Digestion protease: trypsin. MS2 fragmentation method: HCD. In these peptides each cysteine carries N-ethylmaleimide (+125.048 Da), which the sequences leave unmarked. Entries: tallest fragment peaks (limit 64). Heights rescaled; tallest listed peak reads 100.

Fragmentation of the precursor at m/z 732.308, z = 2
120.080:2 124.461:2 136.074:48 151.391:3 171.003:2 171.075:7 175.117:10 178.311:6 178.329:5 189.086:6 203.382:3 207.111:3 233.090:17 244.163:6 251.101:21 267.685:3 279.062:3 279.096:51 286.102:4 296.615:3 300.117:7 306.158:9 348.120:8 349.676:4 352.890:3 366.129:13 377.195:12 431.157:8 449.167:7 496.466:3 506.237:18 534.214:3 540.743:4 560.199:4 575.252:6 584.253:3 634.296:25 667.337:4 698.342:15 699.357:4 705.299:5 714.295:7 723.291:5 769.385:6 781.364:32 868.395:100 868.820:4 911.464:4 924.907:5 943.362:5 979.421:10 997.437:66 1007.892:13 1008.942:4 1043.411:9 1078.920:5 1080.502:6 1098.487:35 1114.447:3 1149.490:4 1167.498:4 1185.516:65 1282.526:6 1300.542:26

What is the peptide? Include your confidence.
YDSTESFQEAMR (99%)

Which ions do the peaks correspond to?
immonium F	120.080
immonium Y	136.074
internal ST-H2O	171.075
y1+	175.117
internal ST	189.086
a2+	251.101
b2+	279.096
y2+	306.158
b3-H2O+	348.120
b3+	366.129
y3+	377.195
b4-H2O+	449.167
y4+	506.237
y9-H2O++	540.743
y10-H2O++	584.253
y5+	634.296
y6+	781.364
y7+	868.395
y8-H2O+	979.421
y8+	997.437
y9+	1098.487
y10-H2O+	1167.498
y10+	1185.516
y11-H2O+	1282.526
y11+	1300.542

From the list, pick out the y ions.
y1, y2, y3, y4, y5, y6, y7, y8, y9, y10 and y11.

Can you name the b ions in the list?
b2 and b3.

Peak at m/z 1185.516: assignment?
m/z 1185.516 represents y10+, namely the last 10 residues (STESFQEAMR), charge 1+.

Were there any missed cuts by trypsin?
Missed cleavages: none.